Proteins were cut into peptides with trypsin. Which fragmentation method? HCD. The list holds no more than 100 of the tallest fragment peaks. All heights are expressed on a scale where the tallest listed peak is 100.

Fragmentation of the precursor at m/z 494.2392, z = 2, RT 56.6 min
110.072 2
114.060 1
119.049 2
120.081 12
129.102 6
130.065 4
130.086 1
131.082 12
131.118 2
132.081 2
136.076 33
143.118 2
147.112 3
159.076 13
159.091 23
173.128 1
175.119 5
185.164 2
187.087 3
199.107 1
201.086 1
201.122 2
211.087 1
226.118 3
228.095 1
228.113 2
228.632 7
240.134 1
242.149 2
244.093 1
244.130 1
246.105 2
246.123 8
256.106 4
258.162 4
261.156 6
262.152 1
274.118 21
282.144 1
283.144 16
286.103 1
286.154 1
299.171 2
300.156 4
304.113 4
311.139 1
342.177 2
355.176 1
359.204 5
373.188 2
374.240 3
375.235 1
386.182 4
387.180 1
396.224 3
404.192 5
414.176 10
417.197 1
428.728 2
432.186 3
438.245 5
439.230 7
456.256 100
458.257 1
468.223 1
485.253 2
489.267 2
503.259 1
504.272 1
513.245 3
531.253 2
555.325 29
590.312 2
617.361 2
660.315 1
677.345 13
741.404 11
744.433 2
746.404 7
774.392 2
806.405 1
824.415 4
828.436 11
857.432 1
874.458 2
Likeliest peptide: YFSTDLNK
Confidence in the match: 90%
PTMs: none
Intensity explained: 23%
Cleavages seen: 7 of 7
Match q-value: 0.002
Order not fixed by the main ion series: none
Assigned peaks: imm. F (120.081), y1-H2O (129.102), y1-NH3 (130.086), imm. Y (136.076), y1 (147.112), y2-NH3 (244.130), y2 (261.156), a2 (283.144), int(STD-H2O) (286.103), int(STD) (304.113), b2 (311.139), y3 (374.240), int(STDL) (417.197), y4 (489.267), y5 (590.312), y6-NH3 (660.315), y6 (677.345), y7-H2O (806.405), y7 (824.415)